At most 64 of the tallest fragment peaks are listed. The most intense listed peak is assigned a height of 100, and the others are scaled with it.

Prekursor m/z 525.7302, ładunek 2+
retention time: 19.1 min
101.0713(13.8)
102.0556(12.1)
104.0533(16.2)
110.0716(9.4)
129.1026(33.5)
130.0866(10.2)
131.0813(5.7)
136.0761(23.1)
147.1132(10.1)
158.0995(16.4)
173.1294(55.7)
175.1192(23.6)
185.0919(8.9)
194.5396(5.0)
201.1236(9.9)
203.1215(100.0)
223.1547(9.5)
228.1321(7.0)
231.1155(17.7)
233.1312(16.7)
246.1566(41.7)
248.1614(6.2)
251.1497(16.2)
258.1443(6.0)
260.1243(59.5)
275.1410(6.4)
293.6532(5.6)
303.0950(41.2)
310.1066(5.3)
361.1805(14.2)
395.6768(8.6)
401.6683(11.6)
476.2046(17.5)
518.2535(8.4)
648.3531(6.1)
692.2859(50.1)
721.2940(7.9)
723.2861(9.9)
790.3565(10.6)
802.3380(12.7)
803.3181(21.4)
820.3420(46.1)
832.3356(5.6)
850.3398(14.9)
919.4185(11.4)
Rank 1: MVQSEDDAR 0.99
Mods: none
Elemental formula: C40H67N13O18S
Error: +1.0 ppm
Backbone bonds with an ion: 7 of 8
From protein: MAP kinase-activating death domain protein (MADD, Q8WXG6)
Protein positions: 986-994
Marked peaks: 203.1215: a2, 692.2859: y6, 820.3420: y7, 246.1566: y2, 175.1192: y1, 803.3181: y7-17, 231.1155: b2, 476.2046: y4, 104.0533: imm. M, 361.1805: y3, 101.0713: imm. Q, 802.3380: y7-18, 102.0556: imm. E, 401.6683: y7-18^2, 919.4185: y8, 228.1321: int(VQ)

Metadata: Organism of origin: Homo sapiens. Conditions of this sample: material: brain tissue; clinical group: idiopathic Parkinson's disease. Enzyme: trypsin. The peptide ions were fragmented by HCD; the mass spectrometer was Q Exactive HF.